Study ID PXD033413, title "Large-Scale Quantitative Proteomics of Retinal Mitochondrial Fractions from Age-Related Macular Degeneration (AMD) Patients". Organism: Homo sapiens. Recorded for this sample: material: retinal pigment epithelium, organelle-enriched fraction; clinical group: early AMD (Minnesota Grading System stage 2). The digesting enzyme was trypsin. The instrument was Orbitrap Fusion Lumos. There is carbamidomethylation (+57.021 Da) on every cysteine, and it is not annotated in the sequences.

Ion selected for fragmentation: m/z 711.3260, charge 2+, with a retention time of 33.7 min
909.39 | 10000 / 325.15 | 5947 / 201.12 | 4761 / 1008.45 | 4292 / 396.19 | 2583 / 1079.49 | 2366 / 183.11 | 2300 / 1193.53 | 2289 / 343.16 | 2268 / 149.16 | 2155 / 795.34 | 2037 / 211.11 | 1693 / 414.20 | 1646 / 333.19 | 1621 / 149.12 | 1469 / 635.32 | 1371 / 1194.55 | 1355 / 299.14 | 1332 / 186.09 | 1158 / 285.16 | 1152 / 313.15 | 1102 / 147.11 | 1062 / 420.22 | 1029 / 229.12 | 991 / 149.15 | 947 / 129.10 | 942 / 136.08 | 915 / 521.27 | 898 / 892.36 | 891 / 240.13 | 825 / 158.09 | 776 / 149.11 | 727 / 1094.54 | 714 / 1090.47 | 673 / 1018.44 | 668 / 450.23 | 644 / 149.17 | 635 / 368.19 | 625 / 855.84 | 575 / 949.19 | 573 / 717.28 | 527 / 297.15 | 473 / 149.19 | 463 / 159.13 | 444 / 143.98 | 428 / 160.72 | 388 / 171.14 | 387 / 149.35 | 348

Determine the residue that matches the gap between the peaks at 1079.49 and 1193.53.
Spacing 114.04 -> asparagine (N), residue mass 114.04.

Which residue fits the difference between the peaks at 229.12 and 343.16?
The gap amounts to 114.04; the matching residue is asparagine (N) at residue mass 114.04.

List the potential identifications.
EVNAVNCNTSWK
Reliability: 99%
Runners-up: nothing close

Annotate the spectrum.
129.10 y1-H2O, 147.11 y1, 158.09 internal NA-CO, 186.09 internal NA, 201.12 a2, 211.11 b2-H2O, 229.12 b2, 285.16 internal VNA, 325.15 b3-H2O, 333.19 y2, 343.16 b3, 396.19 b4-H2O, 414.20 b4, 420.22 y3, 521.27 y4, 635.32 y5, 795.34 y6, 892.36 y7-NH3, 909.39 y7, 1008.45 y8, 1079.49 y9, 1193.53 y10

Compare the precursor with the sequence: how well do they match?
Calculation gives m/z 711.3275, hence an error of -2.2 ppm.

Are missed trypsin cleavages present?
Missed sites: 0.

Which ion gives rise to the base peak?
Peak at m/z 909.39, assigned y7: the last 7 residues (NCNTSWK), charge 1+.